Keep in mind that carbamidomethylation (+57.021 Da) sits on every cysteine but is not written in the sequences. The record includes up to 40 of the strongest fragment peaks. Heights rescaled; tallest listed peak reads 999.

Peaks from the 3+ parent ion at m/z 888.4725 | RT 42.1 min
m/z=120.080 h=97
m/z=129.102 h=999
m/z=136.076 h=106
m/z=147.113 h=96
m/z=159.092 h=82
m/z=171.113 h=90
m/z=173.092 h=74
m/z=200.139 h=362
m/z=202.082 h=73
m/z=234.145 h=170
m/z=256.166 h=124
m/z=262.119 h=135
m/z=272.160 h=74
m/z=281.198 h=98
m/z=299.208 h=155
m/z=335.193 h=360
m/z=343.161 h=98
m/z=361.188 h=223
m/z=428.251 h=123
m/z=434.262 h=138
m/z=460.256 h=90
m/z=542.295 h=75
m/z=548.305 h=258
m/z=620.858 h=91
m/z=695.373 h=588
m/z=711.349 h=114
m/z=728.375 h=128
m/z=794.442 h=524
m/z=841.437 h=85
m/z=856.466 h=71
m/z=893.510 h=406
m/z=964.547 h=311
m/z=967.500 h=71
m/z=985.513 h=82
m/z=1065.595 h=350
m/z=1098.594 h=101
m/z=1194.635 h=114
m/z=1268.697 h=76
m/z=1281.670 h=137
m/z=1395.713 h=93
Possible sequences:
1) AKVENWKELGLNSETAVVFNVTSK | 0.99
PTMs: none
Formula: C119H191N31O38
Matched intensity: 95%
Backbone bonds with an ion: 21 of 23
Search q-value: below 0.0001
From protein: Phosphoenolpyruvate carboxykinase (ATP) (pckA, A0A2D3L7E1)
Location: 171-194
Order not fixed by the main ion series: A1-K2, G10-L11
Peaks accounted for: 120.080 (imm(F)) | 129.102 (y1-H2O+) | 147.113 (y1+) | 171.113 (internal-LG) | 173.092 (internal-TA) | 200.139 (b2+) | 202.082 (internal-NS) | 234.145 (y2+) | 262.119 (internal-FN) | 272.160 (internal-TAV) | 281.198 (b3-H2O+) | 299.208 (b3+) | 335.193 (y3+) | 343.161 (internal-VEN) | 361.188 (internal-VFN) | 428.251 (b4+) | 434.262 (y4+) | 460.256 (internal-VVFN) | 542.295 (b5+) | 548.305 (y5+) | 695.373 (y6+) | 711.349 (b6-NH3+) | 728.375 (b6+) | 794.442 (y7+) | 841.437 (b15-H2O++) | 856.466 (b7+) | 893.510 (y8+) | 964.547 (y9+) | 967.500 (b8-H2O+) | 985.513 (b8+) | 1065.595 (y10+) | 1098.594 (b9+) | 1194.635 (y11+) | 1268.697 (b11+) | 1281.670 (y12+) | 1395.713 (y13+)

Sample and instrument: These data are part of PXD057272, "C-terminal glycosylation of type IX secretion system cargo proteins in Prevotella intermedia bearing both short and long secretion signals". The sample material stems from Prevotella intermedia ATCC 25611 = DSM 20706. Sample conditions: strain: ATCC 25611; medium: brain-heart infusion and tryptic soy broth with hemin, vitamin K and cysteine; time: 24 h growth. The protease used was trypsin. Instrument of acquisition: Orbitrap Fusion Lumos.